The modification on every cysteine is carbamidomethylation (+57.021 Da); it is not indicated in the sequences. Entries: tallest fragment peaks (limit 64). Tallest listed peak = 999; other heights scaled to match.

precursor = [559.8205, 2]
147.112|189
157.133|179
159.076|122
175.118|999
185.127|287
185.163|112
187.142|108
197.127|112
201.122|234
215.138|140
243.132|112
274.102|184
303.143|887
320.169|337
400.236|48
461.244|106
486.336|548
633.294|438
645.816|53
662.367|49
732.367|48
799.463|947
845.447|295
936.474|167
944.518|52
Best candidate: YRPTDVLVR [very high]
Elemental formula: C50H83N15O14; Theoretical neutral mass: 1117.6244 Da; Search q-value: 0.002; Residues the ladder does not order: Y1-R2, P3-D5
Fragment matches: 175.118 is y1, 303.143 is b2-NH3, 320.169 is b2, 400.236 is y7^2, 486.336 is y4, 633.294 is b5, 732.367 is b6, 799.463 is y7, 845.447 is b7, 944.518 is b8

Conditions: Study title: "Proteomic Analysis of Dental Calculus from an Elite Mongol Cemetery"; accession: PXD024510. Recorded for this sample: organism: Homo sapiens; material: dental calculus (archaeological); extract: SP3 protein extraction, trypsin digest. Proteolysis was carried out with trypsin. Data acquired on Q Exactive.